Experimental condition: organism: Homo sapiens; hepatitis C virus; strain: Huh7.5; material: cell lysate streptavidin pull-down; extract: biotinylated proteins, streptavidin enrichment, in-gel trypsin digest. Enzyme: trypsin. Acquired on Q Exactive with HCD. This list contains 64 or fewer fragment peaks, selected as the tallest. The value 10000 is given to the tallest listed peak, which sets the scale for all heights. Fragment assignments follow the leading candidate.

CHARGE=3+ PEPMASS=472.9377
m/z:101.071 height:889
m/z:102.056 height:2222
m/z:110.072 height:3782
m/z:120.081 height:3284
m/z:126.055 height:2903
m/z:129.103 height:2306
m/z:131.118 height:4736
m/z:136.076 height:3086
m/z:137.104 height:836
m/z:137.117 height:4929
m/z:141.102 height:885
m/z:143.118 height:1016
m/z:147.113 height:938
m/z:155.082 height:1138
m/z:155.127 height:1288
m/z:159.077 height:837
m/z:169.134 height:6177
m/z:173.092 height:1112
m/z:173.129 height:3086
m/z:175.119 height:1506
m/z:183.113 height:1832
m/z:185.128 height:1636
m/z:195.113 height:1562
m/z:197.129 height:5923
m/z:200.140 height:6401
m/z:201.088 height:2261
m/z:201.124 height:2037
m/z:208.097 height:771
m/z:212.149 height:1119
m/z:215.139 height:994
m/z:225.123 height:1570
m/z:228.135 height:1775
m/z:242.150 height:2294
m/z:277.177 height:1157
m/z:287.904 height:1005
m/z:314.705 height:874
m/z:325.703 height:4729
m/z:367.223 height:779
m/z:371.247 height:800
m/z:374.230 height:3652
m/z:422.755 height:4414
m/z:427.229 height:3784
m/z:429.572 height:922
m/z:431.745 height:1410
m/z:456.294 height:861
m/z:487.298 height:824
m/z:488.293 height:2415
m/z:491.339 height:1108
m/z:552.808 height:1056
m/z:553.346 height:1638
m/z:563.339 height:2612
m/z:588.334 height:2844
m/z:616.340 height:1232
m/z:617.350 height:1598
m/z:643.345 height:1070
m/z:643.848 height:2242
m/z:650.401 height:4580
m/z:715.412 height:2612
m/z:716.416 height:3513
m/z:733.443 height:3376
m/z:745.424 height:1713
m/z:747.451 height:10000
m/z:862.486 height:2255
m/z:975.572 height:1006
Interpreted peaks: -
Assignment: not identified
Observed mass: 1415.791 Da